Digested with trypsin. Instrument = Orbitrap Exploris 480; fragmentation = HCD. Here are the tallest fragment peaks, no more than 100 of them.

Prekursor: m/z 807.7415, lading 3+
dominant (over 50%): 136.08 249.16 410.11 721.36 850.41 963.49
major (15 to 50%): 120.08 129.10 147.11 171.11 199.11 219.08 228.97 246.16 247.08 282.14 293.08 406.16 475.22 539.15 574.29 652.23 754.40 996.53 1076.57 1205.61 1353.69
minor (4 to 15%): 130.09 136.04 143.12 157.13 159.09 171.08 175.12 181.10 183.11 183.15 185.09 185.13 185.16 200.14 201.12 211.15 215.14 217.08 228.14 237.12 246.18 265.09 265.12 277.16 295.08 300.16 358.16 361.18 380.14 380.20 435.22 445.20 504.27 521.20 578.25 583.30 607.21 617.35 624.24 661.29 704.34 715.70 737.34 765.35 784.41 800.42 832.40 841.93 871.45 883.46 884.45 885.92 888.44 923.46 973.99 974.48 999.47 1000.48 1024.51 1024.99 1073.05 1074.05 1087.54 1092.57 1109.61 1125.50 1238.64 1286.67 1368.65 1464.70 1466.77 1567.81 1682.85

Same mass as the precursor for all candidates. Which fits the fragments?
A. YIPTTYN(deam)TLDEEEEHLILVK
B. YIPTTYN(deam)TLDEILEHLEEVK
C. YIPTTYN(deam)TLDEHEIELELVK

Select B (YIPTTYN(deam)TLDEILEHLEEVK). Matched ions (b and y): 15 for A, 20 for B and 15 for C.

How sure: almost certain, 99%
Labelled peaks: 147.11 y1, 246.18 y2, 504.27 y4, 617.35 y5, 754.40 y6, 883.46 y7, 996.53 y8, 1109.61 y9, 1238.64 y10, 1353.69 y11, 1466.77 y12, 1567.81 y13, 784.41 y13 2+, 1682.85 y14, 841.93 y14 2+, 923.46 y15 2+, 973.99 y16 2+, 1024.51 y17 2+, 1073.05 y18 2+, 277.16 b2, 129.10 y1-H2O, 130.09 y1-NH3, 721.36 b6-H2O, 249.16 a2, 282.14 internal PTT-H2O, 300.16 internal PTT, 358.16 internal LDE, 380.14 internal TYN(deam), 136.08 imm Y, 974.48 y16 2+ M+1